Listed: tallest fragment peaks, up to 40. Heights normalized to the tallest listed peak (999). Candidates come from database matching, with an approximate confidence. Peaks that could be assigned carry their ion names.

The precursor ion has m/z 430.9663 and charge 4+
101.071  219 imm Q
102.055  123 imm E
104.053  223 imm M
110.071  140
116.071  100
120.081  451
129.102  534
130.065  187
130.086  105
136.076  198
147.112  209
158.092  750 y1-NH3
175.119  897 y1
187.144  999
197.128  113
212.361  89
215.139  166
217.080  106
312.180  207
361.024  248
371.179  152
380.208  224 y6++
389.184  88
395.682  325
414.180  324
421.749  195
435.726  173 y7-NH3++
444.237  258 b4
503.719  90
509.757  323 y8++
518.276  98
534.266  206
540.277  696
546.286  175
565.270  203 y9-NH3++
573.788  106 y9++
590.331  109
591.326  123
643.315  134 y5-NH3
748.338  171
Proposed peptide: VKESMQMQVEAERR
ID confidence: 0.90
Competing matches: none
Modified residues: none | Molecular formula: C69H121N23O24S2 | Calculated mass: 1719.8396 Da | Error: -2.0 ppm | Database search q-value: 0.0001 | Protein's organism: Mus musculus | Residues whose order the peaks leave open: V1-S4, M7-Q8, V9-R13

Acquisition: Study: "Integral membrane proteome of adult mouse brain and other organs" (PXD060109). The biological material was derived from Mus musculus. Conditions of this sample: genotype: wild type; material: spleen; extract: integral membrane fraction (carbonate-extracted); time: adult. Peptides were generated by digestion with trypsin.